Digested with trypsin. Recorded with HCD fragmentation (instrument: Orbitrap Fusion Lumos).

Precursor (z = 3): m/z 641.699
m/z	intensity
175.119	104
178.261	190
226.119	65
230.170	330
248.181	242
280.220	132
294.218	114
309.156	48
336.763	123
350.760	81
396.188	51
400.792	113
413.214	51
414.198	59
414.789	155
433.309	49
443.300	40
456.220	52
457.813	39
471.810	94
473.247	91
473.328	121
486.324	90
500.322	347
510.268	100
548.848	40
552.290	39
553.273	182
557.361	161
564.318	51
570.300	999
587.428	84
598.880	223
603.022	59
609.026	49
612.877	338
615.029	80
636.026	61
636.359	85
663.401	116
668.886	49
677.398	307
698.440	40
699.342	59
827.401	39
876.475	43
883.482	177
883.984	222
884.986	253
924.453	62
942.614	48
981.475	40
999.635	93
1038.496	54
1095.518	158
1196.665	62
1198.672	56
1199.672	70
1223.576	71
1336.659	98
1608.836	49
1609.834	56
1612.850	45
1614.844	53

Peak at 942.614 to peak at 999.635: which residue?
Between the peaks lies a gap of 57.021, matching glycine (G), for which the residue mass is 57.021.

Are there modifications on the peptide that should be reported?
Yes. The peptide carries the following: a TMT 6/10/11-plex tag on the N-terminus and a TMT 6/10/11-plex tag on K1.

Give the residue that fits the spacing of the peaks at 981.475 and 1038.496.
Subtraction gives 57.021, which matches the residue mass of glycine (G) (57.021).

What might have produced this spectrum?
1) [TMT6plex]-K[TMT6plex]LQGGGPQEPPNSR	0.99

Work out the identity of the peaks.
175.119 (y1); 226.119 (int(PQ)); 230.170 (cleaved tag); 294.218 (b1^2); 309.156 (int(PPN)); 350.760 (b2^2); 396.188 (int(PPNS)); 414.789 (b3^2); 443.300 (b4^2); 456.220 (y4-17); 471.810 (b5^2); 473.247 (y4); 500.322 (b6^2); 548.848 (b7^2); 552.290 (y5-18); 553.273 (y5-17); 570.300 (y5); 587.428 (b1); 612.877 (b8^2); 636.026 (precursor-17^3); 636.359 (precursor-17^3+i); 668.886 (b9-17^2); 677.398 (b9^2); 699.342 (y6); 827.401 (y7); 924.453 (y8); 942.614 (b5); 981.475 (y9); 999.635 (b6); 1038.496 (y10); 1095.518 (y11); 1223.576 (y12); 1336.659 (y13)

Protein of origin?
Kinesin light chain (Klc2, G3I2F0), residues 563 to 576.

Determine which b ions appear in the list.
b1, b2, b3, b4, b5, b6, b7, b8 and b9.